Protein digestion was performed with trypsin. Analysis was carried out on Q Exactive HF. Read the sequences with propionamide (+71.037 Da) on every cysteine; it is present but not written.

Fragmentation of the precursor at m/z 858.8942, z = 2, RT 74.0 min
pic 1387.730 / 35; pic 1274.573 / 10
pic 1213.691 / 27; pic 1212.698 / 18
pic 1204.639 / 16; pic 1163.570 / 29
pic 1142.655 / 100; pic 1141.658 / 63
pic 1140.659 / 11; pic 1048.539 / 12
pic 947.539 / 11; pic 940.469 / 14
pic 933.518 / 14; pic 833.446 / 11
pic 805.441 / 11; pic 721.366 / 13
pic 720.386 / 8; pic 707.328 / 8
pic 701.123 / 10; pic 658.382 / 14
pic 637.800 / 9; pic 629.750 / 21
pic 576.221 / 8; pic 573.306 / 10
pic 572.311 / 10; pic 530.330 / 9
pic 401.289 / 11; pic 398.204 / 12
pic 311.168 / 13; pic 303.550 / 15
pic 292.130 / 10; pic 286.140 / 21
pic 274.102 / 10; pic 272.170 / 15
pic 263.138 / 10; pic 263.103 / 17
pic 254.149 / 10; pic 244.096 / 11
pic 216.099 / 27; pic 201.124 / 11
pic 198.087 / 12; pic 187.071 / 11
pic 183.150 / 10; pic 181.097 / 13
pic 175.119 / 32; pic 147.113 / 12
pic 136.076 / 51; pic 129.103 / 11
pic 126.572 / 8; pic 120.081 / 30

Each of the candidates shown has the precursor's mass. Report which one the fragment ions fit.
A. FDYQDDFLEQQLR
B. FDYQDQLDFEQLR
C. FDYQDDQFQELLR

C
Series b and y, matched ions: 5 for A, 4 for B and 8 for C.

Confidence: 0.99
Fragment ions: 120.081 (imm(F)), 136.076 (imm(Y)), 175.119 (y1), 263.103 (b2), 401.289 (y3), 530.330 (y4), 637.800 (y10-NH3++), 658.382 (y5), 933.518 (y7), 1048.539 (y8), 1163.570 (y9)